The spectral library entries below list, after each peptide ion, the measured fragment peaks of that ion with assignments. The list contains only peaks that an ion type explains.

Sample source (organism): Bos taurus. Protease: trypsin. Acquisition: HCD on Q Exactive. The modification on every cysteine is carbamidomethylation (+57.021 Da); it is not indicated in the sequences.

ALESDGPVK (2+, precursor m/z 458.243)
147.113 ... 203 <y1>
157.133 ... 999 <a2>
185.128 ... 346 <b2>
400.260 ... 249 <y4>
602.314 ... 404 <y6>
713.346 ... 209 <y7-H2O>
731.358 ... 996 <y7>
Probability correct: 0.99

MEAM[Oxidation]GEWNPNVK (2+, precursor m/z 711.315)
147.113 ... 361 <y1>
233.096 ... 440 <a2>
261.091 ... 568 <b2>
332.128 ... 545 <b3>
457.279 ... 813 <y4>
479.163 ... 160 <b4>
571.321 ... 373 <y5>
581.273 ... 154 <y10(2+)>
757.401 ... 580 <y6>
886.436 ... 182 <y7>
943.464 ... 999 <y8>
1026.508 ... 181 <y9-CH4SO>
1090.500 ... 273 <y9>
1097.533 ... 214 <y10-CH4SO>
1161.538 ... 345 <y10>
Probability correct: 0.99